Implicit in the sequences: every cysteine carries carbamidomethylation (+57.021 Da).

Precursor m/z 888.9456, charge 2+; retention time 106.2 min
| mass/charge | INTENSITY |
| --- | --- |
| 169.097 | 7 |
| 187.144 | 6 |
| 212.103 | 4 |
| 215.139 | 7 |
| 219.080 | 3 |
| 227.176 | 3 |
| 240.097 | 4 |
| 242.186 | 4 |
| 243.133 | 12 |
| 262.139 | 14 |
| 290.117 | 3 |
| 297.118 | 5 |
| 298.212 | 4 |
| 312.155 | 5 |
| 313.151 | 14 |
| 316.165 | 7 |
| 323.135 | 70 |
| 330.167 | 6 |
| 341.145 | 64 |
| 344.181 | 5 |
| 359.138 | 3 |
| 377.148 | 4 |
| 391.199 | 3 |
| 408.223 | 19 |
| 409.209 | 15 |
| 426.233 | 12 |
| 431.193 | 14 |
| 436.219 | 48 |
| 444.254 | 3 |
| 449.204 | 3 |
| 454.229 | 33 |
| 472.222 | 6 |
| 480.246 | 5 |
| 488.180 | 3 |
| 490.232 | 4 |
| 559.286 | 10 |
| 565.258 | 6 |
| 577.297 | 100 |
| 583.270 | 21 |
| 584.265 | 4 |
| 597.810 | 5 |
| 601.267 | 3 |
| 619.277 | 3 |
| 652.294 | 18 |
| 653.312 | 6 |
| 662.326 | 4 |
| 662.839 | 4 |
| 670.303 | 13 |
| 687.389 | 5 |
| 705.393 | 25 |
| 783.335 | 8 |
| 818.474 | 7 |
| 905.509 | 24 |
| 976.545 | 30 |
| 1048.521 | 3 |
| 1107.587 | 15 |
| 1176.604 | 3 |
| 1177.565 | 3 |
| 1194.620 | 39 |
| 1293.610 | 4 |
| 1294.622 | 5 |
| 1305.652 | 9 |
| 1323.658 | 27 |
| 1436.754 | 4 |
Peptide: [Gln->pyro-Glu]-QGATLESMASLKPAFDK (99%)
PTMs: cyclisation to pyroglutamate on the N-terminus
Error: +0.1 ppm
Share of listed intensity explained: 88%
Backbone bonds with an ion: 13 of 16
Protein's organism: Cupriavidus metallidurans
Precursor neutral mass: 1775.877 Da
Order taken from the database: Q1-A3, D16-K17
Peak identities: y2 +DK = 262.139, y3 +F = 409.209, y4 +A = 480.246, y5 +P = 577.297, y6 +K = 705.393, y7 +L = 818.474, y8 +S = 905.509, y9 +A = 976.545, y10 +M = 1107.587, y11 +S = 1194.620, y11 2+ = 597.810, y12 +E = 1323.658, y13 +L = 1436.754, b3 +[Gln->pyro-Glu]-QGA = 240.097, b4 +T = 341.145, b5 +L = 454.229, b6 +E = 583.270, b7 +S = 670.303, y3-H2O = 391.199, y5-H2O = 559.286, y8-H2O 2+ = 444.254, y11-H2O = 1176.604, y12-H2O = 1305.652, b4-H2O = 323.135, b5-H2O = 436.219, b6-H2O = 565.258, b7-H2O = 652.294, b8-H2O = 783.335, a3 = 212.103, a4 = 313.151, a5 = 426.233, int PA = 169.097, int TL-CO = 187.144, int TL = 215.139, int SM = 219.080, int LK = 242.186, int LE = 243.133, int SMA = 290.117, int LES-H2O = 312.155, int PAF = 316.165, int LES = 330.167, int TLE = 344.181, int SMAS = 377.148, int PAFD = 431.193

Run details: The analysed material came from Cupriavidus metallidurans CH34. Recorded for this sample: medium: Tris-buffered mineral salt medium with sodium gluconate. The digestion used trypsin. Spectra from Orbitrap Exploris 480, fragmentation method HCD.